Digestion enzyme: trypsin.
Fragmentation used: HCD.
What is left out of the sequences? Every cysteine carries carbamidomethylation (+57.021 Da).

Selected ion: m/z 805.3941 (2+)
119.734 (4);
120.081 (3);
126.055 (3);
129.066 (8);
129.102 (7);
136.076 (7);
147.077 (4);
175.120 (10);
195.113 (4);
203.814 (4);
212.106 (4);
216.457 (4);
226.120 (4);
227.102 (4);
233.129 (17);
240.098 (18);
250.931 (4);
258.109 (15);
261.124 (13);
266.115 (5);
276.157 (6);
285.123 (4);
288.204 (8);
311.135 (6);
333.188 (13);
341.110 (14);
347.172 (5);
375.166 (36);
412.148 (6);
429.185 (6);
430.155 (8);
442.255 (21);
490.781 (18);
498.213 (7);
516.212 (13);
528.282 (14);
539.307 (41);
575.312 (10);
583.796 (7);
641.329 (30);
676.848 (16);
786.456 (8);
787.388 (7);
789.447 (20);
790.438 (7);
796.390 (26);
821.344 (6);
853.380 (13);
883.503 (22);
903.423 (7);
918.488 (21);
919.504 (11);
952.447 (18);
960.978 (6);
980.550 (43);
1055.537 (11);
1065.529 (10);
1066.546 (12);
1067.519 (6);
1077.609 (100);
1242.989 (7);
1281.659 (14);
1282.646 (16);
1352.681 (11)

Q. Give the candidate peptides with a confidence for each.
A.
#1 EQAPEHETLLEASR (99%)

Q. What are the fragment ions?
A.
175.12  y1
333.19  y3
575.31  y5
789.45  y7
918.49  y8
1055.54  y9
528.28  y9²⁺
1281.66  y11
641.33  y11²⁺
1352.68  y12
676.85  y12²⁺
258.11  b2
821.34  b7
583.80  y10-H2O²⁺
240.10  b2-H2O
311.14  b3-H2O
796.39  parent-H2O²⁺

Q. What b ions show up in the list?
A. b2 and b7.

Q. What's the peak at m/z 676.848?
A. m/z 676.848 is labelled y12²⁺, which refers to the last 12 residues (APEHETLLEASR), charge 2+.